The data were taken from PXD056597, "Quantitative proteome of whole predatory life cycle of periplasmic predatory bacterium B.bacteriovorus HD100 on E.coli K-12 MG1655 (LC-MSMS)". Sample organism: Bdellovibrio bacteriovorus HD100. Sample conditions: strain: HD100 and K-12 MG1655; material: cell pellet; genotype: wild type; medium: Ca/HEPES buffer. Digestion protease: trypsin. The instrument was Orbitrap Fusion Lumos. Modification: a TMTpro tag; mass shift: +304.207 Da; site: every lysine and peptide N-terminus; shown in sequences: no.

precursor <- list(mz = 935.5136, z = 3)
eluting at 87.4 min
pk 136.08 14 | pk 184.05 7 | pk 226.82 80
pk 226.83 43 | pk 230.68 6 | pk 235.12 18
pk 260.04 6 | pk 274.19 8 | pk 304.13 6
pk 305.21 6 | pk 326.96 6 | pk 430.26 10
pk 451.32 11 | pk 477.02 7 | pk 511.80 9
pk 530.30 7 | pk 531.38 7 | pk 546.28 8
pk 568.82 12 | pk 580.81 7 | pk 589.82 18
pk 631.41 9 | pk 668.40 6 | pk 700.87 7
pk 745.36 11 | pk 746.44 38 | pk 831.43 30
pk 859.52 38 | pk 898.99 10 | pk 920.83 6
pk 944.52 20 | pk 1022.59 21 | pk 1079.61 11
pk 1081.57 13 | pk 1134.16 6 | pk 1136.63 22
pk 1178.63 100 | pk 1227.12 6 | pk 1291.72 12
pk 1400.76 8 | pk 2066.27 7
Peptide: NLVDLYGGYTLLPHLATEQVGAR
Probability correct: 99%
PTMs: only the fixed ones | Elemental formula: C121[13C]7H203N31[15N]2O37 | Calculated mass: 2803.5193 Da | Intensity explained: 58% | Organism: Bdellovibrio bacteriovorus | Precursor neutral mass: 2803.519 Da | Order not shown by the fragments: N1-V3, Y9-T10, A16-E18, Q19-R23
Explained peaks:
- y5, 530.30
- y8 +ATE, 831.43
- y9 +L, 944.52
- y10 +H, 1081.57
- y11 +P, 1178.63
- y11++, 589.82
- y12 +L, 1291.72
- b3 +NLV, 631.41
- b4 +D, 746.44
- b5 +L, 859.52
- b6 +Y, 1022.59
- b7 +G, 1079.61
- b8 +G, 1136.63
- b10 +YT, 1400.76
- y11-H2O++, 580.81
- internal-PH, 235.12
- imm(Y), 136.08
- intact tag, 305.21